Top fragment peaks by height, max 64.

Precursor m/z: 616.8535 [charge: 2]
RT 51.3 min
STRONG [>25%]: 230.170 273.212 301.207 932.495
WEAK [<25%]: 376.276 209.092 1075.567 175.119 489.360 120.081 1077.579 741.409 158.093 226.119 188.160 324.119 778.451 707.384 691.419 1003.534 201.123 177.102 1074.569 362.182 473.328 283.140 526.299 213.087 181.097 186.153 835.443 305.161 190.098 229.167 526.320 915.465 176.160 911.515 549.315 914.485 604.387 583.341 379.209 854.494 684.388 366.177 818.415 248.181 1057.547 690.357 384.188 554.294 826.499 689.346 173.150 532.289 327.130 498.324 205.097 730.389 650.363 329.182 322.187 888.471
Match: [+229.1629]-ASWDAPK[+229.1629]
Conf.: high
Monoisotopic mass: 1231.6967 Da
Error: -3.4 ppm
Share of listed intensity explained: 41%
Cleavages seen: 4 of 6
Observed mass: 1231.692 Da
Peak identities:
mz,ion
230.170,intact tag
273.212,a1
301.207,b1
376.276,y1
473.328,y2
689.346,b4
914.485,y6-H2O
932.495,y6

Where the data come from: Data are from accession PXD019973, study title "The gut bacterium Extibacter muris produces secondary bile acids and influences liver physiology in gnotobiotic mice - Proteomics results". The biological source of the sample is Mus musculus. Liver lysed in urea/CHAPS buffer, desalted, TMT-10-plex labelled; nano-UPLC (C18, 150 min gradient) on Q Exactive HF; search against mouse UniProt in ProteomeDiscoverer 2.2. Sample details: material: liver. Digestion was done with trypsin. The spectra were recorded on Q Exactive HF.